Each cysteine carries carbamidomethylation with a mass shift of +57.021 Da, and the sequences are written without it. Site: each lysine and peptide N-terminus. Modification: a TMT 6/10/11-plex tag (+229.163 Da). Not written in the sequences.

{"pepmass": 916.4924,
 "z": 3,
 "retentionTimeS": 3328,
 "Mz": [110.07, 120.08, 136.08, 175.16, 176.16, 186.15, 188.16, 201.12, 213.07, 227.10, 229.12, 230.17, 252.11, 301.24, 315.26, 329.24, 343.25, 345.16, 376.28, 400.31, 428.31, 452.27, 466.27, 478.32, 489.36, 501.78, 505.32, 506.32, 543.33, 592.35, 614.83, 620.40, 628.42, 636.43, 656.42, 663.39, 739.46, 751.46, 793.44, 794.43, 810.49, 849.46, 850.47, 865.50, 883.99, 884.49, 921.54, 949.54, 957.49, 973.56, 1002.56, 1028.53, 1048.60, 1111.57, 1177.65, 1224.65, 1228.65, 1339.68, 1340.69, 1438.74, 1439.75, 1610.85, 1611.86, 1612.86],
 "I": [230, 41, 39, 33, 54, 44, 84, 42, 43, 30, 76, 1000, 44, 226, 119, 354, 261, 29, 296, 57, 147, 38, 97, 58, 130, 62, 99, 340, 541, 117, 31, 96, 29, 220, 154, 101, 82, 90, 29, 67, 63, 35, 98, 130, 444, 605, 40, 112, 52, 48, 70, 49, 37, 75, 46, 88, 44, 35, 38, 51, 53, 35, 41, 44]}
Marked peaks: y1 376.28, y2 489.36, y3 636.43, y4 751.46, y5 865.50, y6 1002.56, y6 2+ 501.78, y8 1228.65, y8 2+ 614.83, b1 343.25, b2 506.32, b4 793.44, b5 850.47, b6 949.54, b7 1048.60, b8 1177.65, a1 315.26, a2 478.32, a6 921.54, internal-PW(+3.99)G 345.16, H immonium 110.07, F immonium 120.08, Y immonium 136.08, intact tag 230.17
Likeliest peptide: LYPW(+3.99)GVVEVENPEHNDFLK (prob. 0.90)
Mods: oxidation to kynurenine on W4
Theoretical neutral mass: 2746.4372 Da
Error: +6.6 ppm
From protein: Septin-2 (Septin2, P42208)
Position in protein: 257-275
Protein's organism: Mus musculus
Observed mass: 2746.455 Da

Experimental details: Source species: Mus musculus. Conditions of this sample: strain: C57BL/6 background; material: tibialis anterior muscle; health: mixed: healthy and Duchenne muscular dystrophy models; time: 16 weeks of age; multiplexed genotypes: wild type, mdx, mdx52 (3 mice each); fraction: IEF fraction 44. Digested with trypsin. Measured on Q Exactive (HCD).